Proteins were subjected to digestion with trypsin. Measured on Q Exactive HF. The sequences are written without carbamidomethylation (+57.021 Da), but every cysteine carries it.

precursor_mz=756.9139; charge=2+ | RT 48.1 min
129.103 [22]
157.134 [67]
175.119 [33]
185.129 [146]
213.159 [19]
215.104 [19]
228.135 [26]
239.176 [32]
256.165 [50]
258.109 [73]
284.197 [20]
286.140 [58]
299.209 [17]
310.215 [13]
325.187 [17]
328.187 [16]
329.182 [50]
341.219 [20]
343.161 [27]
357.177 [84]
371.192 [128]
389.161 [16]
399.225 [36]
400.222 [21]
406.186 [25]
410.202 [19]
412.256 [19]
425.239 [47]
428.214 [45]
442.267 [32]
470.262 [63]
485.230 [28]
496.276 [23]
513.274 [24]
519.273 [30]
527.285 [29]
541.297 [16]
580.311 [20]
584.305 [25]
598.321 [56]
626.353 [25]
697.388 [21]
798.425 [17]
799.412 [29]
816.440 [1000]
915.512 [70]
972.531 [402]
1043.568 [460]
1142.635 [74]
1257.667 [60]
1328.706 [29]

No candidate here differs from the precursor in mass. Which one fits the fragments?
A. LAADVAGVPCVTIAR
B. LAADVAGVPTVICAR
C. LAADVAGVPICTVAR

Select B (LAADVAGVPTVICAR). How many b and y ions match? 15 for A, 17 for B and 15 for C.

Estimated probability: 0.99
Assigned peaks: 157.13 a2+, 175.12 y1+, 185.13 b2+, 213.16 internal-VI, 215.10 internal-DV, 228.14 internal-VAG, 256.17 b3+, 258.11 internal-AAD, 286.14 internal-ADV, 325.19 internal-AGVP, 343.16 internal-DVAG, 357.18 internal-AADV, 371.19 b4+, 389.16 y3-NH3+, 406.19 y3+, 442.27 a5+, 470.26 b5+, 519.27 y4+, 541.30 b6+, 580.31 b7-H2O+, 598.32 b7+, 697.39 b8+, 798.43 y7-H2O+, 799.41 y7-NH3+, 816.44 y7+, 915.51 y8+, 972.53 y9+, 1043.57 y10+, 1142.64 y11+, 1257.67 y12+, 1328.71 y13+